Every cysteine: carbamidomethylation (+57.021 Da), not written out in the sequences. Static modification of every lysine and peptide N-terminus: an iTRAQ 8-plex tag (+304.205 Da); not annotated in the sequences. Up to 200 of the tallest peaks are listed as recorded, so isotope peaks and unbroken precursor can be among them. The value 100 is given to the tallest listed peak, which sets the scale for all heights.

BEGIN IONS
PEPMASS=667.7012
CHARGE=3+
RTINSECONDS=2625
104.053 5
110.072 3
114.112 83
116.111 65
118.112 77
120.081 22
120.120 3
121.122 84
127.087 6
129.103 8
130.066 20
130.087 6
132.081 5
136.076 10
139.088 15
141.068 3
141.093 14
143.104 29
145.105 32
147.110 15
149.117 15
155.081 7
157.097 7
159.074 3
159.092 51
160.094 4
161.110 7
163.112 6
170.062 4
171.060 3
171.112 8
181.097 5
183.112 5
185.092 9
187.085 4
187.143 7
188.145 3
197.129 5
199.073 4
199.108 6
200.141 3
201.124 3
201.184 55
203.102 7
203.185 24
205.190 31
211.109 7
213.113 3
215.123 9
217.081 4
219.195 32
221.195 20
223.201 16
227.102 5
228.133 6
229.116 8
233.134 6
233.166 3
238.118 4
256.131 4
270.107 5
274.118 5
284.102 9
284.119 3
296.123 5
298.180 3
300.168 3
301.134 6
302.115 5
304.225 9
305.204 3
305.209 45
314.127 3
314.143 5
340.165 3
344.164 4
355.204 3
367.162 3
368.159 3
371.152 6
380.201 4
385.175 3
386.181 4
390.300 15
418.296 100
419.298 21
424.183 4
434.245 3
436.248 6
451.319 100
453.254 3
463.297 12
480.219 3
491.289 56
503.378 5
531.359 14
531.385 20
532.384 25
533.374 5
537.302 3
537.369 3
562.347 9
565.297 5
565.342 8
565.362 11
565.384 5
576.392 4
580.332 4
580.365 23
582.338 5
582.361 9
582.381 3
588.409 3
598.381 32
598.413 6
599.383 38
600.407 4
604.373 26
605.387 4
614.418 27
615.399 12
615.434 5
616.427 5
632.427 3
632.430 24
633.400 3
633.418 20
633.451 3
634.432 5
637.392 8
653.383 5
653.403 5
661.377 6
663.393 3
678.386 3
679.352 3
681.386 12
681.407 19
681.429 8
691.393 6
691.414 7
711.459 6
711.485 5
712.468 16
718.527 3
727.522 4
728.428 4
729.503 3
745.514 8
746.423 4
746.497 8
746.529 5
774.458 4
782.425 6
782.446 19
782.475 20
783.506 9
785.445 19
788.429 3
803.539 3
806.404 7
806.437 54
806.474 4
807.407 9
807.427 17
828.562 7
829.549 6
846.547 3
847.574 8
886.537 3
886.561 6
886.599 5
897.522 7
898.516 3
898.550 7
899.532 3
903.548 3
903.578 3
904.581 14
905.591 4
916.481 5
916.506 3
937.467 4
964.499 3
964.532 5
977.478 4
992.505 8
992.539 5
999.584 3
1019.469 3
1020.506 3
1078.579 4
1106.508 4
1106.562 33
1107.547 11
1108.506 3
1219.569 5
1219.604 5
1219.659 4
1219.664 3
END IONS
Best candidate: WISDWNLTTEK - almost certain, 99%
Modified residues: only the fixed ones | Calculated mass: 2000.0829 Da | Error: -0.5 ppm | Intensity explained: 33% | Cleavages seen: 10 of 10 | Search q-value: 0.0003 | From protein: Eukaryotic translation initiation factor 3 subunit M (EIF3M, A0ABI7XKE9) | Location: 150-160 | Taxon: Felis catus | Precursor neutral mass: 2000.082 Da | Residues whose order the peaks leave open: none
Assignments: 114.112 reporter | 116.111 reporter | 118.112 reporter | 120.120 reporter | 121.122 reporter | 159.092 imm. W | 160.094 imm. W isotope | 451.319 y1 | 463.297 a1 | 491.289 b1 | 562.347 y2-H2O | 576.392 a2 | 580.365 y2 | 604.373 b2 | 663.393 y3-H2O | 681.407 y3 | 691.414 b3 | 782.446 y4 | 788.429 b4-H2O | 806.437 b4 | 992.505 b5 | 992.539 y6-NH3 | 1106.562 b6 | 1219.659 b7

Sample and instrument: The biological source of the sample is Felis catus. Conditions of this sample: time: 7 days post-infection. Enzyme used for proteolysis: trypsin. Run on TripleTOF 5600.